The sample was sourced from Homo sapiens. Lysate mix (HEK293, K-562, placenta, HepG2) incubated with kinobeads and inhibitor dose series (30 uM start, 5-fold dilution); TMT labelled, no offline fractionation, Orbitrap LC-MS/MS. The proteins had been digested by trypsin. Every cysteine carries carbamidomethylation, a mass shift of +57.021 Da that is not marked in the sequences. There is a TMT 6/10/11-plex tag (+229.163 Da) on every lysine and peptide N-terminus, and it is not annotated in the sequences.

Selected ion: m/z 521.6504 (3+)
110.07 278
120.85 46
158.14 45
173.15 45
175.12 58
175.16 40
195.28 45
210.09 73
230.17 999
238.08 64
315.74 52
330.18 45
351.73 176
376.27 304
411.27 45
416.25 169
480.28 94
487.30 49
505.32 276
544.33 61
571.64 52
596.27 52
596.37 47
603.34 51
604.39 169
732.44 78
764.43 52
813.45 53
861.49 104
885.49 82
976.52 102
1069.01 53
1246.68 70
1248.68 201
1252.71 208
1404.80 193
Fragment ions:
mz,ion
230.17,whole tag
351.73,b2 2+
376.27,y1
416.25,b3 2+
480.28,b4 2+
487.30,y2-H2O
505.32,y2
604.39,y3
732.44,y4
861.49,y5
976.52,y6
Best match: KDEQVEK
Confidence: 99%
PTMs: only the fixed ones
Chemical formula: C60[13C]12H122N13[15N]3O21
Monoisotopic mass: 1561.9284 Da
Precursor error: +0.6 ppm
Backbone bonds with an ion: 6 of 6
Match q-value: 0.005
From protein: Mitogen-activated protein kinase 6 (MAPK6, Q16659)
Location: 615-621
Protein's organism: Homo sapiens
Stretches of unproven order: none